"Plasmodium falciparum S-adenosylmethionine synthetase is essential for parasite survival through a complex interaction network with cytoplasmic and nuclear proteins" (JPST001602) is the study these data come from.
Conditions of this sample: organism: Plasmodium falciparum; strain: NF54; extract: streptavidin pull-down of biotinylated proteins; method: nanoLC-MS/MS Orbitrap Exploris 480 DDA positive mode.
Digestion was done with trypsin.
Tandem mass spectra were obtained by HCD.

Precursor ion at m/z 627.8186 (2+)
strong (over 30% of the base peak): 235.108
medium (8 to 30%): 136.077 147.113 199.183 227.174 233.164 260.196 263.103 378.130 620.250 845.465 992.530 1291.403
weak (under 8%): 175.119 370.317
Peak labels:
  147.11 y(1)
  260.20 y(2)
  845.47 y(7)
  992.53 y(8)
  263.10 b(2)
  235.11 a(2)
  199.18 int. LI-CO
  227.17 int. LI
  378.13 int. FDD
Peptide candidates:
1) DFFDDLIEIK (probable)
Chemical formula: C59H87N11O19
Monoisotopic mass: 1253.6180 Da
Explained intensity: 80%
Bonds covered: 4 of 9
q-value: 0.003
Stretches of unproven order: D1-F2, D4-E8